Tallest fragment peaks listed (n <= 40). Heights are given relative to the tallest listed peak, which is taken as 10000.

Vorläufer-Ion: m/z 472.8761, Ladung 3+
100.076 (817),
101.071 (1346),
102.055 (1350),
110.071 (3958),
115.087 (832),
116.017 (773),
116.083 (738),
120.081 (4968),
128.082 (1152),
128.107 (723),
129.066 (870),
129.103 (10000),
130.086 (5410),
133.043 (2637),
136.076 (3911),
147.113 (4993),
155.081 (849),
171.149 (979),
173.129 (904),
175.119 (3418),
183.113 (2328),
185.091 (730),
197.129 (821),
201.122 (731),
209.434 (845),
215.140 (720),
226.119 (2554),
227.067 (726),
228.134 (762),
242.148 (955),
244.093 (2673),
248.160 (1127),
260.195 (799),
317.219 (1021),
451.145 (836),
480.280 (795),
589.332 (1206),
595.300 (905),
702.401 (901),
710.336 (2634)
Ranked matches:
- M[Oxidation]KAEAC[Carbamidomethyl]DDYGIK - 99%
PTMs: oxidation on M1 and carbamidomethylation on C6; Calculated monoisotopic mass: 1415.6061 Da; Share of listed intensity explained: 47%; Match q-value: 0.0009; Measured neutral mass: 1415.606 Da; Order taken from the database: M1-C6
Annotated peaks: {"129.103": "y1-H2O", "130.086": "y1-NH3", "147.113": "y1", "136.076": "immonium Y", "133.043": "immonium C(cam)", "710.336": "y6", "102.055": "immonium E", "317.219": "y3", "595.300": "y5", "451.145": "internal DDYG", "260.195": "y2", "480.280": "y4"}

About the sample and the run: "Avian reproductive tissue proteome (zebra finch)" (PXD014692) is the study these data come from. Source organism: Taeniopygia guttata. The sample: run type: fraction series; extract: RIPA buffer protein extract, SDS-PAGE in-gel tryptic digest. The sample was digested using trypsin. The measurements used Q Exactive as the mass spectrometer and HCD for fragmentation.